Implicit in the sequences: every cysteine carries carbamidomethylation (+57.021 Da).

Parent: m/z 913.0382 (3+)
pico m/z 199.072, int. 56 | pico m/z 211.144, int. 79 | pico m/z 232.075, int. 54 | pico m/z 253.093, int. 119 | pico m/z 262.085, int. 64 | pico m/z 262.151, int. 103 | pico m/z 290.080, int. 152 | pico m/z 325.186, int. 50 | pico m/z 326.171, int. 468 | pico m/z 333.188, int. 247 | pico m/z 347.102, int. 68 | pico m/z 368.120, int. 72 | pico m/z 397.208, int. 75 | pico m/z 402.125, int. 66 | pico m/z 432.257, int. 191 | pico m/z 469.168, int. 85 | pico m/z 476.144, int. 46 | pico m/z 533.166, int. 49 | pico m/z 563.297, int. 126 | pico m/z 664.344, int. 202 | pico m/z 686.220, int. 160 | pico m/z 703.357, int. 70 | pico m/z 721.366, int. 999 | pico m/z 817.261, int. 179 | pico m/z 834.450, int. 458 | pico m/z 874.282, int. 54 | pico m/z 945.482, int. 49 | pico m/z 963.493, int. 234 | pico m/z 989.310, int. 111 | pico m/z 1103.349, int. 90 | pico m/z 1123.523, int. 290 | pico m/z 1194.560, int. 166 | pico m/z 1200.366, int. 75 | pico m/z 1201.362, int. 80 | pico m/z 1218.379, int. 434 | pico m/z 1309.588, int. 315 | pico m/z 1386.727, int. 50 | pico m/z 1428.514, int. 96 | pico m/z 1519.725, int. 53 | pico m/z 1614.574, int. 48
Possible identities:
1. DHDTGCMGDNDPIDACEIGTMVASR (prob. 0.99)
PTMs: only the fixed ones
Monoisotopic mass: 2736.0884 Da
Share of listed intensity explained: 97%
Bond coverage: 20 of 24
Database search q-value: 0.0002
Precursor neutral mass: 2736.093 Da
Order not fixed by the main ion series: D1-H2, G5-C6, P12-I13, S24-R25
Ion assignments:
pico m/z 199.072, int. 56 ? | pico m/z 211.144, int. 79 int PI | pico m/z 232.075, int. 54 int AC | pico m/z 253.093, int. 119 b2 | pico m/z 262.085, int. 64 int CE-CO | pico m/z 262.151, int. 103 y2 | pico m/z 290.080, int. 152 int CE | pico m/z 325.186, int. 50 ? | pico m/z 326.171, int. 468 int DPI | pico m/z 333.188, int. 247 y3 | pico m/z 347.102, int. 68 int DAC | pico m/z 368.120, int. 72 b3 | pico m/z 397.208, int. 75 int PIDA | pico m/z 402.125, int. 66 int GDND | pico m/z 432.257, int. 191 y4 | pico m/z 469.168, int. 85 b4 | pico m/z 476.144, int. 46 int DACE | pico m/z 533.166, int. 49 ? | pico m/z 563.297, int. 126 y5 | pico m/z 664.344, int. 202 y6 | pico m/z 686.220, int. 160 b6 | pico m/z 703.357, int. 70 y7-H2O | pico m/z 721.366, int. 999 y7 | pico m/z 817.261, int. 179 b7 | pico m/z 834.450, int. 458 y8 | pico m/z 874.282, int. 54 b8 | pico m/z 945.482, int. 49 y9-H2O | pico m/z 963.493, int. 234 y9 | pico m/z 989.310, int. 111 b9 | pico m/z 1103.349, int. 90 b10 | pico m/z 1123.523, int. 290 y10 | pico m/z 1194.560, int. 166 y11 | pico m/z 1200.366, int. 75 b11-H2O | pico m/z 1201.362, int. 80 b11-NH3 | pico m/z 1218.379, int. 434 b11 | pico m/z 1309.588, int. 315 y12 | pico m/z 1386.727, int. 50 ? | pico m/z 1428.514, int. 96 b13 | pico m/z 1519.725, int. 53 y14 | pico m/z 1614.574, int. 48 b15

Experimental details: Digestion of the proteins employed trypsin. The measurements were made on Q Exactive.